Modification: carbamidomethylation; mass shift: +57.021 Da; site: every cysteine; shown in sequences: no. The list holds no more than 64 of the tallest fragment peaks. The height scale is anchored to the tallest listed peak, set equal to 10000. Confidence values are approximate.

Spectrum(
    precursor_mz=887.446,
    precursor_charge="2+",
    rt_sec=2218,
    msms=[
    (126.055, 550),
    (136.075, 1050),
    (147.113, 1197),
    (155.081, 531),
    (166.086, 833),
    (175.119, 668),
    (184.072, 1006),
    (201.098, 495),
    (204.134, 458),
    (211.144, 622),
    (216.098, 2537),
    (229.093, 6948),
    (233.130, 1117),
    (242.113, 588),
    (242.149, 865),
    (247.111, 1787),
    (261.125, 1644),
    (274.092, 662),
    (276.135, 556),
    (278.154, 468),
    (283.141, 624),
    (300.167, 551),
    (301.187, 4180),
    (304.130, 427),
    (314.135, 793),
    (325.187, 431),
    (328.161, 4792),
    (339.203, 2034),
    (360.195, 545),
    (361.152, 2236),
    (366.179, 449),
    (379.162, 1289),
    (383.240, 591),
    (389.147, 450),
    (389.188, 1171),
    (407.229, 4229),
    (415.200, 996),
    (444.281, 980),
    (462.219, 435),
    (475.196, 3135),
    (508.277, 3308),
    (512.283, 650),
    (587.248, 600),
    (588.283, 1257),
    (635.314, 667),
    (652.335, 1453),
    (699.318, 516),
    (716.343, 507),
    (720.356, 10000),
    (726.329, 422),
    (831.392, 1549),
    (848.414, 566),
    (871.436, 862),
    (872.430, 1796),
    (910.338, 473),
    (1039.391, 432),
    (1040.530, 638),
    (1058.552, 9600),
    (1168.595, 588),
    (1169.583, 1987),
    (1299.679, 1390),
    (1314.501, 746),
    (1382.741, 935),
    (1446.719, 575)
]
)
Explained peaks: y1 (147.113) | y3 (407.229) | y4 (508.277) | y6 (720.356) | y7 (848.414) | y9 (1058.552) | y12 (1446.719) | b2 (229.093) | b3 (328.161) | b4 (475.196) | b5 (588.283) | b6 (716.343) | y7-NH3 (831.392) | y10-H2O (1168.595) | y10-NH3 (1169.583) | b6-NH3 (699.318) | a2 (201.098) | a3 (300.167) | internal PL (211.144) | internal M(ox)L-CO (233.130) | internal LQ (242.149) | internal VM(ox) (247.111) | internal M(ox)L (261.125) | internal PDT (314.135) | internal LQP (339.203) | internal VM(ox)L (360.195) | internal NVM(ox) (361.152) | internal M(ox)LQ (389.188) | imm(Y) (136.075)
Putative peptide: NNVM(ox)LQPLQPDTPYK - 0.99
PTMs: oxidation on M4 | Theoretical neutral mass: 1772.8767 Da | Matched intensity: 68% | Cleavages seen: 10 of 14 | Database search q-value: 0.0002 | Neutral mass: 1772.877 Da | Stretches of unproven order: P7-L8, P10-D11, P13-Y14

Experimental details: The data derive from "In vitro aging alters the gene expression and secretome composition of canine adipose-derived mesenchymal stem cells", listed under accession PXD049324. Organism: Canis lupus familiaris. Sample conditions: strain: adipose-derived mesenchymal stem cells; material: secretome (conditioned culture medium); health: healthy donor; medium: serum-free DMEM low glucose, 48 h; extract: TCA/deoxycholate protein precipitation, trypsin digest. The peptides result from digestion with trypsin. Note that the instrument was Q Exactive Plus.